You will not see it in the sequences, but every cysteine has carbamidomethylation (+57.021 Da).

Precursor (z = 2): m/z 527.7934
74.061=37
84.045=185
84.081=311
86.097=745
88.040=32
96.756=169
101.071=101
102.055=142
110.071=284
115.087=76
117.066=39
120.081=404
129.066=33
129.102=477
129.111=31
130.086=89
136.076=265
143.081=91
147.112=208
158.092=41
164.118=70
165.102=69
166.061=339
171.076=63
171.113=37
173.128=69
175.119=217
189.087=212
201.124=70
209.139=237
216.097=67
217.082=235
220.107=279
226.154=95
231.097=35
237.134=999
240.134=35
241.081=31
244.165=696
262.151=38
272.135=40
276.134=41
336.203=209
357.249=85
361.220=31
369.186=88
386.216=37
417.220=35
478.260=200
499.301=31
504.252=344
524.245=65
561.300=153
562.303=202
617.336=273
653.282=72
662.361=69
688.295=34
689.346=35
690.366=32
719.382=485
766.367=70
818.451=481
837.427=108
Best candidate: VHVGYLPNR 99%
Modified residues: none | Formula: C48H75N15O12 | Mass error: +0.3 ppm | Share of listed intensity explained: 41% | Cleavages seen: 7 of 8
Annotated peaks:
74.061=37 <?>
84.045=185 <?>
84.081=311 <?>
86.097=745 <immonium L/I>
88.040=32 <?>
96.756=169 <?>
101.071=101 <?>
102.055=142 <?>
110.071=284 <immonium H>
115.087=76 <?>
117.066=39 <?>
120.081=404 <?>
129.066=33 <?>
129.102=477 <?>
129.111=31 <?>
130.086=89 <?>
136.076=265 <immonium Y>
143.081=91 <?>
147.112=208 <?>
158.092=41 <y1-NH3+>
164.118=70 <?>
165.102=69 <?>
166.061=339 <?>
171.076=63 <?>
171.113=37 <?>
173.128=69 <?>
175.119=217 <y1+>
189.087=212 <?>
201.124=70 <?>
209.139=237 <a2+>
216.097=67 <?>
217.082=235 <?>
220.107=279 <?>
226.154=95 <?>
231.097=35 <?>
237.134=999 <b2+>
240.134=35 <?>
241.081=31 <?>
244.165=696 <?>
262.151=38 <?>
272.135=40 <y2-NH3+>
276.134=41 <?>
336.203=209 <b3+>
357.249=85 <?>
361.220=31 <?>
369.186=88 <y3-NH3+>
386.216=37 <y3+>
417.220=35 <?>
478.260=200 <y8++>
499.301=31 <y4+>
504.252=344 <?>
524.245=65 <?>
561.300=153 <?>
562.303=202 <?>
617.336=273 <?>
653.282=72 <?>
662.361=69 <y5+>
688.295=34 <?>
689.346=35 <?>
690.366=32 <?>
719.382=485 <y6+>
766.367=70 <?>
818.451=481 <y7+>
837.427=108 <?>

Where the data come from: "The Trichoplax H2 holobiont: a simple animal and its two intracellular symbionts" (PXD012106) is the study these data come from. The analysed material came from Trichoplax sp. H2. Recorded for this sample: material: whole animals. enzyme=trypsin. Tandem mass spectra were obtained on Q Exactive by means of HCD fragmentation.